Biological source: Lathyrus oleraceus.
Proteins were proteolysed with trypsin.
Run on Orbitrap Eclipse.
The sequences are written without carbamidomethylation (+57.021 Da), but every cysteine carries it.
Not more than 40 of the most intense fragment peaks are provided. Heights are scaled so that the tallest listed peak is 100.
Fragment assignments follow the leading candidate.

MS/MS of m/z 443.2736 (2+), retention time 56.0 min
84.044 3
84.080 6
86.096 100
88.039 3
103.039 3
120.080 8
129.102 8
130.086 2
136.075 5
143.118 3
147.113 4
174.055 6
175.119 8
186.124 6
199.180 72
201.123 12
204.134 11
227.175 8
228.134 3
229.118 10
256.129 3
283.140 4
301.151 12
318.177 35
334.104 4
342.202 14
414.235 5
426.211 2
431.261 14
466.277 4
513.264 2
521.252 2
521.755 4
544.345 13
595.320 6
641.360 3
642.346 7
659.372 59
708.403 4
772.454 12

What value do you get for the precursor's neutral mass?
(m/z − 1.00728) × 2 = 884.533 Da.

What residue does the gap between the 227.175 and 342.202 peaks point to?
The peaks are 115.027 apart, matching aspartate (D) with residue mass 115.027.

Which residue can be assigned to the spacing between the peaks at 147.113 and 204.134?
The residue matching the gap of 57.021 is glycine (G), residue mass 57.021.

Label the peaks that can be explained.
147.113 -> y1; 204.134 -> y2; 318.177 -> y3; 431.261 -> y4; 544.345 -> y5; 659.372 -> y6; 772.454 -> y7; 227.175 -> b2; 342.202 -> b3; 129.102 -> y1-18; 130.086 -> y1-17; 186.124 -> y2-18; 301.151 -> y3-17; 414.235 -> y4-17; 641.360 -> y6-18; 642.346 -> y6-17; 199.180 -> a2; 201.123 -> ID-28 internal; 228.134 -> IN internal; 229.118 -> ID internal; 84.080 -> imm K-17; 86.096 -> imm L/I; 88.039 -> imm D

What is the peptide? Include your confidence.
LIDLINGK (99%)

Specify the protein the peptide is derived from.
DEAD-box ATP-dependent RNA helicase 3 (KIW84_064259, A0A9D4WDV2, Pisum sativum), residues 229 to 236; the same sequence is also encoded elsewhere (other genes: 2).

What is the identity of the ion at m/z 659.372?
m/z 659.372 corresponds to y6, i.e. the last 6 residues (DLINGK), charge 1+.